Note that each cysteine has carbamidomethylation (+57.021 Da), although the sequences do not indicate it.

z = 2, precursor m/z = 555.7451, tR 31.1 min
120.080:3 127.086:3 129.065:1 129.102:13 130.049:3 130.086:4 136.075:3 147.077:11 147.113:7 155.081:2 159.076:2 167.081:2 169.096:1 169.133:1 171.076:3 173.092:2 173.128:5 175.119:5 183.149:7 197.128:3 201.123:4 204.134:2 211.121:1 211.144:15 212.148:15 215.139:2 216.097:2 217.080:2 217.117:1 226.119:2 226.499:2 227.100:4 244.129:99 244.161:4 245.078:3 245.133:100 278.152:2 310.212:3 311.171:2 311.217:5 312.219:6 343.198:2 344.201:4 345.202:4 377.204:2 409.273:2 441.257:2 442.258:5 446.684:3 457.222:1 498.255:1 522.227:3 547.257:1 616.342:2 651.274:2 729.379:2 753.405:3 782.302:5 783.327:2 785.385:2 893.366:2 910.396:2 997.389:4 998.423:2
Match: LSQMEDEMK
How sure: high, 90%
Modified residues: none; Matched intensity: 13%; Backbone bonds with an ion: 7 of 8; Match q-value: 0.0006; Protein: Myosin type-2 heavy chain 1 (MYO2, A0ABP0AYC0); Position in protein: 1004-1012
Ion assignments:
| m/z | ion |
|---|---|
| 129.102 | y_1-H2O |
| 130.086 | y_1-NH3 |
| 147.113 | y_1 |
| 173.128 | a_2 |
| 201.123 | b_2 |
| 278.152 | y_2 |
| 311.171 | b_3-H2O |
| 446.684 | y_7-H2O 2+ |
| 522.227 | y_4 |
| 651.274 | y_5 |
| 782.302 | y_6 |
| 997.389 | y_8 |

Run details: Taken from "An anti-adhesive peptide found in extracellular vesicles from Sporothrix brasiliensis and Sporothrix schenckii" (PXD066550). Sample species: Sporothrix sp. Peptides were generated by digestion with trypsin. Run on Orbitrap Exploris 480, fragmented with HCD.